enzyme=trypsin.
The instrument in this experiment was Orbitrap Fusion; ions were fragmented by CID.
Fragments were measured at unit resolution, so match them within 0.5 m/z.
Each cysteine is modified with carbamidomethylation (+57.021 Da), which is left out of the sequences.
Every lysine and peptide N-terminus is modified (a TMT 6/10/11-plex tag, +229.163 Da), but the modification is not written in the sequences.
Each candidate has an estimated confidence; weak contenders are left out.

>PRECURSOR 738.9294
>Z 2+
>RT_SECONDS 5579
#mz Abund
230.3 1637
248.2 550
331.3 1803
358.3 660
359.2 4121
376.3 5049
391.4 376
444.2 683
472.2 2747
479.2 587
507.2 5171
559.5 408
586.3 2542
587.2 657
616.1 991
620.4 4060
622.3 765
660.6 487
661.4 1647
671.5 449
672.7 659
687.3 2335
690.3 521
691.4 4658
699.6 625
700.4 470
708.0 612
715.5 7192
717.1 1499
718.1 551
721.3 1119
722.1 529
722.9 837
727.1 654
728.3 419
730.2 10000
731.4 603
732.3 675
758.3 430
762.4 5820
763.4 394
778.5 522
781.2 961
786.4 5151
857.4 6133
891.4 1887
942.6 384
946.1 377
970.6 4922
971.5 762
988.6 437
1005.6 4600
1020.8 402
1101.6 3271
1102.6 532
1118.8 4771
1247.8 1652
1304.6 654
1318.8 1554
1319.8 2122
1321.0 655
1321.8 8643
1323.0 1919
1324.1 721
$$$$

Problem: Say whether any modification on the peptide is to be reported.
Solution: No.

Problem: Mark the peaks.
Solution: a1 = 331.3, y1-H2O = 358.3, b1 = 359.2, y1 = 376.3, a2 = 444.2, b2 = 472.2, y2 = 507.2, b3 = 586.3, b3 iso1 = 587.2, y3 = 620.4, a4 = 687.3, y4 = 691.4, b4 = 715.5, prec-H2O++ = 730.2, y5 = 762.4, y5 iso1 = 763.4, b5 = 786.4, b6 = 857.4, y6 = 891.4, a7 = 942.6, b7 = 970.6, b7 iso1 = 971.5, y7-NH3 = 988.6, y7 = 1005.6, b8 = 1101.6, b8 iso1 = 1102.6, y8 = 1118.8

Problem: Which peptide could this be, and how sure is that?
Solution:
1) EINEAALMK 0.99

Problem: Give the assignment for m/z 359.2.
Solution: m/z 359.2 is b1: the first residue (E), charge 1+.

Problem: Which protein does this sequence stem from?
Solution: urocanate hydratase (PAPYR_5116, A0ABQ8UQS3), residues 270 to 278.

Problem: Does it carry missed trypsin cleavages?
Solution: The peptide contains none.